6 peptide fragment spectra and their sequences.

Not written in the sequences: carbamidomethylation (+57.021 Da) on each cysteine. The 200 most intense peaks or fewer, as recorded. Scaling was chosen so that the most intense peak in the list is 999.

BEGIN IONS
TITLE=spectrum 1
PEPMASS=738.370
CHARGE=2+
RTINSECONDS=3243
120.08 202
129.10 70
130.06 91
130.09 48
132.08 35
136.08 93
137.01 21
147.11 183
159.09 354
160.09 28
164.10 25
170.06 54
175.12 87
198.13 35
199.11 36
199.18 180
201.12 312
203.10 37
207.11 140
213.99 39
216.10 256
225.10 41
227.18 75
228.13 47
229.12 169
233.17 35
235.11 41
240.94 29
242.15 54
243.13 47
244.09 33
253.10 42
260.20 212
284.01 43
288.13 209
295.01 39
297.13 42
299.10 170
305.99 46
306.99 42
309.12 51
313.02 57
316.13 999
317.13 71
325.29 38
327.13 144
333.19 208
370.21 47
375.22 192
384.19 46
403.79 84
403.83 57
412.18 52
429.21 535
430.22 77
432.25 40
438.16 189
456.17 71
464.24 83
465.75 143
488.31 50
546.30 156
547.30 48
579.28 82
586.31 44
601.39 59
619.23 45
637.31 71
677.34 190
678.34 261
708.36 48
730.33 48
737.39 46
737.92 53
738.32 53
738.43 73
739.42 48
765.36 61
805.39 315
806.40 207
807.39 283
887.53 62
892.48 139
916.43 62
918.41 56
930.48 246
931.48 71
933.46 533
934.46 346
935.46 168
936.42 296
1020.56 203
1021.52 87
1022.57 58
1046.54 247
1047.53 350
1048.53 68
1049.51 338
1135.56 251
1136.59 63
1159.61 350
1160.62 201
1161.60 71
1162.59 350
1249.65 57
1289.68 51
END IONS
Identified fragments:
175.12 y1
333.19 y3
432.25 y4
546.30 y5
677.34 y6
805.39 y7
933.46 y8
1046.54 y9
1159.61 y10
316.13 b2
429.21 b3
916.43 y8-NH3
288.13 a2
370.21 int LQQ
159.09 immonium W
160.09 immonium W isotope
317.13 b2 isotope
430.22 b3 isotope
547.30 y5 isotope
678.34 y6 isotope
934.46 y8 isotope
935.46 y8 2nd isotope
Sequences that fit:
#1 WELLQQMNVGTR as its M+1 isotope: 90%
Mods: none
Molecular formula: C64H103N19O19S
Share of listed intensity explained: 38%
Backbone bonds with an ion: 9 of 11
Organism: Homo sapiens
Neutral mass: 1474.725 Da (M+1 peak)

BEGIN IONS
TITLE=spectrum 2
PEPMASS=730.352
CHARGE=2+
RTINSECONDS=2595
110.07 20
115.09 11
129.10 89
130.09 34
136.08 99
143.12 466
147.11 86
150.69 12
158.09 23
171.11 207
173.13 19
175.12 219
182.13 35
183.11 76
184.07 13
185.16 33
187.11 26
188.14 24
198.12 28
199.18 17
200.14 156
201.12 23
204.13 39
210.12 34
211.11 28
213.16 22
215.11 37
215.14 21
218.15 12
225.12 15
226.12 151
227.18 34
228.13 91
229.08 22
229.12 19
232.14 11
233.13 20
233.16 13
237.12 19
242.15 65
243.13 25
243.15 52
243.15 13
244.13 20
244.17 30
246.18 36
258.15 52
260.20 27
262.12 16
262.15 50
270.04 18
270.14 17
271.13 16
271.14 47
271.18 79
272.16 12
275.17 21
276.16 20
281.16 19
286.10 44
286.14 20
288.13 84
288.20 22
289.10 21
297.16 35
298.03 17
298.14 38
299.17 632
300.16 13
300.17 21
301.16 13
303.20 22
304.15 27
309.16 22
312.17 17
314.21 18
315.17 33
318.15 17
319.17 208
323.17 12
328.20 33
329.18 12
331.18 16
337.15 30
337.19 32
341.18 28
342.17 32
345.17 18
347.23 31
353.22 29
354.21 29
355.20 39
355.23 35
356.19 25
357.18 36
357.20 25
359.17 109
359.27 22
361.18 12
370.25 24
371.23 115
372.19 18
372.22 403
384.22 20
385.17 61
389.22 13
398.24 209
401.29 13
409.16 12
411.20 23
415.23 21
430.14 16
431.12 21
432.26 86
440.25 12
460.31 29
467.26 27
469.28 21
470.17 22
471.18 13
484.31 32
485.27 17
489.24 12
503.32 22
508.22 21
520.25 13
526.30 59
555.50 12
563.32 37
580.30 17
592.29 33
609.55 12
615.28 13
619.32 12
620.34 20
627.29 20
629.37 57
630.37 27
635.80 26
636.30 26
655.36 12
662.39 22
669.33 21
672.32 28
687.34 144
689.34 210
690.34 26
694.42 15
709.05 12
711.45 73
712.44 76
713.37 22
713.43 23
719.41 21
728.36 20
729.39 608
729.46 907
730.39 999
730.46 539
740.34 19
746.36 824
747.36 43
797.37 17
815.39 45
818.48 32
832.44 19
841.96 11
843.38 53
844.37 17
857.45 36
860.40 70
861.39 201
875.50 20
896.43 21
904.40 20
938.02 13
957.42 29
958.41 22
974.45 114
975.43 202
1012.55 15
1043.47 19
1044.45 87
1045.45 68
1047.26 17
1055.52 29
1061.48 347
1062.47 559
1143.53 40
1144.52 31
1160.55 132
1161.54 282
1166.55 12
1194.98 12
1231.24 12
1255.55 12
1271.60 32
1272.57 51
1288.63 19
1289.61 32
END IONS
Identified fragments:
175.12 y1
262.15 y2
319.17 y3
432.26 y4
592.29 y5
689.34 y6
746.36 y7
861.39 y8
975.43 y9
1062.47 y10
1161.54 y11
171.11 b2
299.17 b3
398.24 b4
485.27 b5
158.09 y1-NH3
301.16 y3-H2O
415.23 y4-NH3
672.32 y6-NH3
728.36 y7-H2O
843.38 y8-H2O
844.37 y8-NH3
957.42 y9-H2O
958.41 y9-NH3
1044.45 y10-H2O
1143.53 y11-H2O
1272.57 y12-NH3
636.30 y12-H2O(2+)
281.16 b3-H2O
467.26 b5-H2O
143.12 a2
271.18 a3
370.25 a4
187.11 int VS
200.14 int QV-CO
228.13 int QV
242.15 int IQ
258.15 int LGS
297.16 int QVS-H2O
315.17 int QVS
430.14 int N(+0.98)GPC
243.15 int IQ isotope
300.17 b3 isotope
690.34 y6 isotope
747.36 y7 isotope
1045.45 y10-H2O isotope
1144.52 y11-H2O isotope
Sequences that fit:
#1 GIQVSNN(+0.98)GPCLGSR: 90%
#2 GIQVSN(+0.98)NGPCLGSR: 10%
Localization is not certain.
Mods: deamidation on N7
Molecular formula: C58H98N20O22S
Share of listed intensity explained: 41%
Backbone bonds with an ion: 12 of 13
Organism: Homo sapiens
Neutral mass: 1458.689 Da

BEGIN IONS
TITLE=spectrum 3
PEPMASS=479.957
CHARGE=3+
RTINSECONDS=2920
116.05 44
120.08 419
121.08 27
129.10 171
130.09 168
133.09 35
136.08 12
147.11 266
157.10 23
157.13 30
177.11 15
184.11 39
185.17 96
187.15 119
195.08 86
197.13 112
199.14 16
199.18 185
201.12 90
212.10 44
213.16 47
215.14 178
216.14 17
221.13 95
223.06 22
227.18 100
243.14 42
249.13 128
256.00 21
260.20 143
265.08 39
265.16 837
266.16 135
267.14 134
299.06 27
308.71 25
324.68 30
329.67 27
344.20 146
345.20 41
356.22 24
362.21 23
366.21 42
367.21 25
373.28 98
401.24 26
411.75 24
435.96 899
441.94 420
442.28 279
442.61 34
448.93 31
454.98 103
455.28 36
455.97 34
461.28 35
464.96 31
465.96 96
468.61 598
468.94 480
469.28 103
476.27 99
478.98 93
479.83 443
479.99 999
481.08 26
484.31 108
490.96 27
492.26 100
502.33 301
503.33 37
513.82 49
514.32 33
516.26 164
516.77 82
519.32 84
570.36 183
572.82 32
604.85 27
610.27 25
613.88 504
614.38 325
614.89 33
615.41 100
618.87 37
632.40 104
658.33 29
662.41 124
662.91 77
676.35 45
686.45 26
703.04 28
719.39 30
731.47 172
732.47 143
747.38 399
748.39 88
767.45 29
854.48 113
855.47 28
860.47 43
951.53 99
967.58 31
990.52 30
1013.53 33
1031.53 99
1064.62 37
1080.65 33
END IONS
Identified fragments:
147.11 y1
260.20 y2
373.28 y3
187.15 y3(2+)
502.33 y4
615.41 y5
686.45 y6
513.82 y9(2+)
570.36 y10(2+)
613.88 y11(2+)
662.41 y12(2+)
441.94 y12(3+)
212.10 b2
129.10 y1-H2O
130.09 y1-NH3
484.31 y4-H2O
195.08 b2-NH3
324.68 b6-NH3(2+)
184.11 a2
356.22 int IEI
442.28 y12(3+) isotope
503.33 y4 isotope
514.32 y9(2+) isotope
614.38 y11(2+) isotope
614.89 y11(2+) 2nd isotope
662.91 y12(2+) isotope
Sequences that fit:
#1 NPSLRPSAIEILK: 99%
Mods: none
Molecular formula: C64H112N18O19
Share of listed intensity explained: 28%
Backbone bonds with an ion: 10 of 12
Organism: Homo sapiens
Neutral mass: 1436.849 Da

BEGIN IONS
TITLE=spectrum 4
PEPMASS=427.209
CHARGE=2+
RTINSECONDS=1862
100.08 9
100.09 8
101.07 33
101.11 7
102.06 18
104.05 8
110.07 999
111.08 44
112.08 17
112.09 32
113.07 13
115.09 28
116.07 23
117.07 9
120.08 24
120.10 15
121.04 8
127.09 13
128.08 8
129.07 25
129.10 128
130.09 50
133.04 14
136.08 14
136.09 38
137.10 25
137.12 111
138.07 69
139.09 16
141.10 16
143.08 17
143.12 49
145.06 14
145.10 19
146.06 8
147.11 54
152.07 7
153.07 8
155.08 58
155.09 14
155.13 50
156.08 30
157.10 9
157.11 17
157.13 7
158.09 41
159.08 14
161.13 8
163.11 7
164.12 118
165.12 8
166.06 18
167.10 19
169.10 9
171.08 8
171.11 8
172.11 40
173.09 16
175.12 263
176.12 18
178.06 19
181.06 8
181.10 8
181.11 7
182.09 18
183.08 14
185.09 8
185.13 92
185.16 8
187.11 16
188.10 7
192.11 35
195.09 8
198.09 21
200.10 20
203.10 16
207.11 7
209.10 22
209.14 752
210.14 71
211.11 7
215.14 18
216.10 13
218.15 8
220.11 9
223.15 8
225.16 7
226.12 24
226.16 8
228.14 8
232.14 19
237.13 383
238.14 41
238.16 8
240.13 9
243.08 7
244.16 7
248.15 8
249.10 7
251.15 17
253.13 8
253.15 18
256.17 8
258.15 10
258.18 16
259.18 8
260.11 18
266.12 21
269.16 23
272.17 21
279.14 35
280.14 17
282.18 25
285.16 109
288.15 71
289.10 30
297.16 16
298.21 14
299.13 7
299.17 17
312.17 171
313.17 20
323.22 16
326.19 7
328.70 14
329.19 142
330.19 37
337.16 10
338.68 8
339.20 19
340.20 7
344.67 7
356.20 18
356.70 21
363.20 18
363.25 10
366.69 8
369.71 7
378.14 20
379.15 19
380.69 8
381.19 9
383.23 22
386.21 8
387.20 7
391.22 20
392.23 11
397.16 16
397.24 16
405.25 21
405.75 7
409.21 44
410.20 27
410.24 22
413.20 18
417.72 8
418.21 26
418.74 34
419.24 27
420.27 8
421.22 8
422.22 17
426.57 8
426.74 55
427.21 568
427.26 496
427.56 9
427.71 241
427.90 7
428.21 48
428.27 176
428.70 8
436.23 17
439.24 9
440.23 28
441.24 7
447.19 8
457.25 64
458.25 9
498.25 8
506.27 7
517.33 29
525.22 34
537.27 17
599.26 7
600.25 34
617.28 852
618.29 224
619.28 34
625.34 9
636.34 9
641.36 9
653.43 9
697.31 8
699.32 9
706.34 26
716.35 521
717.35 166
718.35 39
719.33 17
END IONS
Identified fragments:
175.12 y1
232.14 y2
329.19 y3
457.25 y4
617.28 y5
716.35 y6
237.13 b2
397.16 b3
525.22 b4
157.11 y1-H2O
158.09 y1-NH3
312.17 y3-NH3
439.24 y4-H2O
440.23 y4-NH3
600.25 y5-NH3
379.15 b3-H2O
209.14 a2
418.21 precursor-H2O(2+)
427.21 precursor(2+)
127.09 int PG-CO
155.08 int PG
226.12 int QP
260.11 int VC
289.10 int CQ
101.07 immonium Q
110.07 immonium H
112.09 immonium R-NH3
133.04 immonium C(cam)
111.08 immonium H isotope
176.12 y1 isotope
210.14 a2 isotope
238.14 b2 isotope
313.17 y3-NH3 isotope
618.29 y5 isotope
619.28 y5 2nd isotope
717.35 y6 isotope
718.35 y6 2nd isotope
Sequences that fit:
#1 HVCQPGR: 99%
Mods: only the fixed ones
Molecular formula: C34H56N14O10S
Share of listed intensity explained: 59%
Backbone bonds with an ion: 6 of 6
Neutral mass: 852.403 Da

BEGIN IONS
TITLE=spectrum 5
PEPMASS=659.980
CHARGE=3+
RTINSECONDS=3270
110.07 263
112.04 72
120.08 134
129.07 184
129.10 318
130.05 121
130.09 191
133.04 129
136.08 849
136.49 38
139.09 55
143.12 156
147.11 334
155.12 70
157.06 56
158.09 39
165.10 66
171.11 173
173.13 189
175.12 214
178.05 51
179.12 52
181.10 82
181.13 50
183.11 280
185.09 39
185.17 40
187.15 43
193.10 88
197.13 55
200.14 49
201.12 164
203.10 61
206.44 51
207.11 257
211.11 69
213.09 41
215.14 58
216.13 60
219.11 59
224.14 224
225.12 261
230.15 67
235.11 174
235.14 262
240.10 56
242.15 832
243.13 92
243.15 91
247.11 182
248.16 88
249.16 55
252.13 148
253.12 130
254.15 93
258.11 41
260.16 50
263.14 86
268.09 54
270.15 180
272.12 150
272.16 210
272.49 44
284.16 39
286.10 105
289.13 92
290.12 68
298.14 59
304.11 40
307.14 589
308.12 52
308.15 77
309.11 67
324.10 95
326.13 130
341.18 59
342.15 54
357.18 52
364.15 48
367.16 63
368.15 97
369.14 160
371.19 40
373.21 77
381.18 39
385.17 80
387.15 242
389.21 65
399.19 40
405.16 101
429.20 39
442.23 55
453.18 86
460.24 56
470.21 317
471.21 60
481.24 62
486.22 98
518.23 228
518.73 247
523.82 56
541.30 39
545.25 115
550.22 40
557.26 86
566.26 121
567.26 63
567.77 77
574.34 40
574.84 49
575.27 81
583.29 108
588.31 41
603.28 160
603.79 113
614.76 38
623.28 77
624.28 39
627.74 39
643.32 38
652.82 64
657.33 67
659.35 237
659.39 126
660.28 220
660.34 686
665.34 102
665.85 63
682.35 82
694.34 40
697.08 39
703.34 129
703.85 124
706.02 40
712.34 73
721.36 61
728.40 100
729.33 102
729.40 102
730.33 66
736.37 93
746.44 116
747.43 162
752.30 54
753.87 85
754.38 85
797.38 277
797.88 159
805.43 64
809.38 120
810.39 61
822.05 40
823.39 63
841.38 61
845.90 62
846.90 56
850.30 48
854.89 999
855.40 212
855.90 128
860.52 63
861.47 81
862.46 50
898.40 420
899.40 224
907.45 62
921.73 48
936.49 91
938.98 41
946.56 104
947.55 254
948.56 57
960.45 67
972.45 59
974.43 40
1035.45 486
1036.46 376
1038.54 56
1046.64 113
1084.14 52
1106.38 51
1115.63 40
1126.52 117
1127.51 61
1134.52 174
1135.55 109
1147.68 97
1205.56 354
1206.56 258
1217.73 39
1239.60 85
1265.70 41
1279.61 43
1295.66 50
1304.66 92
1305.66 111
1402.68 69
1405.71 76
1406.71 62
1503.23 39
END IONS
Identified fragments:
147.11 y1
307.14 y2
470.21 y3
583.29 y4
712.34 y5
841.38 y6
898.40 y7
1035.45 y8
518.23 y8(2+)
1134.52 y9
567.77 y9(2+)
1205.56 y10
603.28 y10(2+)
652.82 y11(2+)
703.34 y12(2+)
753.87 y13(2+)
797.38 y14(2+)
854.89 y15(2+)
157.06 b1
270.15 b2
385.17 b3
129.10 y1-H2O
130.09 y1-NH3
289.13 y2-H2O
290.12 y2-NH3
453.18 y3-NH3
566.26 y4-NH3
694.34 y12-H2O(2+)
845.90 y15-H2O(2+)
252.13 b2-H2O
253.12 b2-NH3
367.16 b3-H2O
368.15 b3-NH3
129.07 a1
242.15 a2
357.18 a3
143.12 int VA-CO
171.11 int VA
173.13 int TV-CO
183.11 int TV-H2O
185.09 int TT-H2O
201.12 int TV
203.10 int TT
215.14 int EI-CO
225.12 int EI-H2O
243.13 int EI
254.15 int TVA-H2O
272.16 int TVA
286.10 int DST-H2O
304.11 int DST
324.10 int YC
373.21 int TTVA
389.21 int STTV
405.16 int DSTT
429.20 int GEEI
110.07 immonium H
133.04 immonium C(cam)
136.08 immonium Y
243.15 a2 isotope
308.15 y2 isotope
471.21 y3 isotope
518.73 y8(2+) isotope
567.26 y4-NH3 isotope
603.79 y10(2+) isotope
754.38 y13(2+) isotope
797.88 y14(2+) isotope
855.40 y15(2+) isotope
855.90 y15(2+) 2nd isotope
899.40 y7 isotope
1036.46 y8 isotope
1206.56 y10 isotope
Sequences that fit:
#1 (+42.01)-NLDSTTVAVHGEEIYCK: 99%
Mods: acetylation on the N-terminus
Molecular formula: C84H132N22O31S
Share of listed intensity explained: 55%
Backbone bonds with an ion: 16 of 16
Organism: Homo sapiens
Neutral mass: 1976.918 Da

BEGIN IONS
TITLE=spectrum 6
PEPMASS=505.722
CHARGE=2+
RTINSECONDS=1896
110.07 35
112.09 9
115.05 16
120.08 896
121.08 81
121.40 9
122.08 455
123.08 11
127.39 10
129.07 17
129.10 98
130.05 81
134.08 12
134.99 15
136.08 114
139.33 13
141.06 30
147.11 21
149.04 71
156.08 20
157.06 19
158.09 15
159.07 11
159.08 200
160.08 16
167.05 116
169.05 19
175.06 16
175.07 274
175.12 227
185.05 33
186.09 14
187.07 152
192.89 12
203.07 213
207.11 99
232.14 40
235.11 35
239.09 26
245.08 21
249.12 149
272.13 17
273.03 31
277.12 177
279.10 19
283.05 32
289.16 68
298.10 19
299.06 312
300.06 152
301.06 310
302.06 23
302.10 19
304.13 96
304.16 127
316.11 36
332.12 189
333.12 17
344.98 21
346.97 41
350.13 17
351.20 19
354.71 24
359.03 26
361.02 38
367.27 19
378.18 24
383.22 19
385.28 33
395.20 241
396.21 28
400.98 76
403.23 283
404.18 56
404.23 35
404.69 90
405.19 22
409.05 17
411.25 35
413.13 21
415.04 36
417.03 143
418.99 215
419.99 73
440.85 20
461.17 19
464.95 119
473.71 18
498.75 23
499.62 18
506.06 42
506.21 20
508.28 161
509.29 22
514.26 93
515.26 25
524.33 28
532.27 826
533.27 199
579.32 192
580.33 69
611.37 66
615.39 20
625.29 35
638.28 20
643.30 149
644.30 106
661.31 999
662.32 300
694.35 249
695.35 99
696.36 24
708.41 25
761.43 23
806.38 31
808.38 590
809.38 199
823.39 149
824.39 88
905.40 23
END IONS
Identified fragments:
175.12 y1
304.16 y2
403.23 y3
532.27 y4
661.31 y5
808.38 y6
404.69 y6(2+)
203.07 b2
350.13 b3
158.09 y1-NH3
514.26 y4-H2O
643.30 y5-H2O
185.05 b2-H2O
332.12 b3-H2O
461.17 b4-H2O
175.07 a2
207.11 int SF-CO
235.11 int SF
249.12 int FE-CO
277.12 int FE
112.09 immonium R-NH3
120.08 immonium F
121.08 immonium F isotope
404.23 y3 isotope
405.19 y6(2+) isotope
515.26 y4-H2O isotope
533.27 y4 isotope
644.30 y5-H2O isotope
662.32 y5 isotope
809.38 y6 isotope
Sequences that fit:
#1 DSFEEVQ(+0.98)R: 99%
Mods: deamidation on Q7
Molecular formula: C42H63N11O18
Share of listed intensity explained: 53%
Backbone bonds with an ion: 6 of 7
Organism: Homo sapiens
Neutral mass: 1009.429 Da

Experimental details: This one is from Homo sapiens. The peptides come from proteins digested with trypsin. Spectra were acquired by HCD fragmentation.